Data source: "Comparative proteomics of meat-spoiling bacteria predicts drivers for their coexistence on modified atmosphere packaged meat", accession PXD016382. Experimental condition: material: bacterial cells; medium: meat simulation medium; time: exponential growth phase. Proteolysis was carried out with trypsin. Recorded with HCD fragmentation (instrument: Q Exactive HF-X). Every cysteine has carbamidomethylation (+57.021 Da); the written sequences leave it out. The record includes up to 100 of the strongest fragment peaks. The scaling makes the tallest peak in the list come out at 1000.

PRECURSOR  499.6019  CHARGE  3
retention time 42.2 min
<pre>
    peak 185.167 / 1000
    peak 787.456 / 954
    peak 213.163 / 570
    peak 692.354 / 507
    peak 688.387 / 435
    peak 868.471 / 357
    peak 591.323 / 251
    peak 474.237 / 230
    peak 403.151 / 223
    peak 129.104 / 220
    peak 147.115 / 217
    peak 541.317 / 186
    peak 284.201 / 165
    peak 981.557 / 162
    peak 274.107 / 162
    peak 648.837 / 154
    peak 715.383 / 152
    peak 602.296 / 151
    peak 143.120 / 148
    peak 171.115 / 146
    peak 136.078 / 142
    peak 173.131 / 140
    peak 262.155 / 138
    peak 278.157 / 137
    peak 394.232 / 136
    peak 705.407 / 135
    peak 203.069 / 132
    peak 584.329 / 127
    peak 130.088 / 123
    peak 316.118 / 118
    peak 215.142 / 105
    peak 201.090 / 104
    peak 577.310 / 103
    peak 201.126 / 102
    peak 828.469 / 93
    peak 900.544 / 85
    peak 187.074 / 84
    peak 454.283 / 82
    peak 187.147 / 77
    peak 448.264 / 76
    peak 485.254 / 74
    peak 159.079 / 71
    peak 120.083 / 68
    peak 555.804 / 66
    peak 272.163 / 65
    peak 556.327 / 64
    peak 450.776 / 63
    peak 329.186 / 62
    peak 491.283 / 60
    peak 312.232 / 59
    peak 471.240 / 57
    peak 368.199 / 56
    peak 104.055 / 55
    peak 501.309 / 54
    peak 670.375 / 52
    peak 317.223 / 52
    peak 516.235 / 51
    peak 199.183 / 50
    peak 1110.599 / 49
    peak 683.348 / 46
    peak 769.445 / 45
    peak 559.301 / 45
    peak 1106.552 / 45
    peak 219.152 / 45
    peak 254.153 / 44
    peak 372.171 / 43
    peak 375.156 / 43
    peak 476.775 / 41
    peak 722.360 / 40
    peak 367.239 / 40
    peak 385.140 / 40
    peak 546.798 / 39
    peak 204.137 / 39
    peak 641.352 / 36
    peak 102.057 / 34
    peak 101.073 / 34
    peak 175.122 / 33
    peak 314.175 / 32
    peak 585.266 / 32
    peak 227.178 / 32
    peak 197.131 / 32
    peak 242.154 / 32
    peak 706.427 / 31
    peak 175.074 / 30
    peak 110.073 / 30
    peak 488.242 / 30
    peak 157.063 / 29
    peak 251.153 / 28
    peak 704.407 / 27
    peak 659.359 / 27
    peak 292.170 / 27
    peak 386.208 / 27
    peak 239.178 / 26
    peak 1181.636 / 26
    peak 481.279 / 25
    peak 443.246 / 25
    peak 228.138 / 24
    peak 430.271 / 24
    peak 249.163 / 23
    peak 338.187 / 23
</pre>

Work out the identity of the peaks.
102.057 (E immonium), 104.055 (M immonium), 129.104 (y1-H2O), 130.088 (y1-NH3), 136.078 (Y immonium), 147.115 (y1), 173.131 (a2), 201.126 (b2), 274.107 (internal SN[Deamidated]A), 278.157 (y2), 314.175 (internal AEI), 316.118 (internal N[Deamidated]AE), 403.151 (internal SN[Deamidated]AE), 448.264 (y4), 488.242 (a5), 491.283 (y8++), 516.235 (b5), 546.798 (y9-H2O++), 555.804 (y9++), 559.301 (y5-H2O), 577.310 (y5), 591.323 (y10++), 648.837 (y11++), 683.348 (y12-H2O++), 692.354 (y12++), 705.407 (y6), 868.471 (y7), 981.557 (y8), 1106.552 (b10), 1110.599 (y9), 1181.636 (y10)

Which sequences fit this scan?
ISN[Deamidated]AEIYKEGIMK, 0.99

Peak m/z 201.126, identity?
At m/z 201.126: b2, corresponding to the first 2 residues (IS), charge 1+.

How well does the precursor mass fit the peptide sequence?
The calculated m/z comes out at 499.5937, for an error of +16.4 ppm.

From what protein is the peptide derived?
Fructose-specific PTS transporter subunit EIIC (RAK27_05935, A0AAW9K4L0, Carnobacterium maltaromaticum), residues 38 to 50.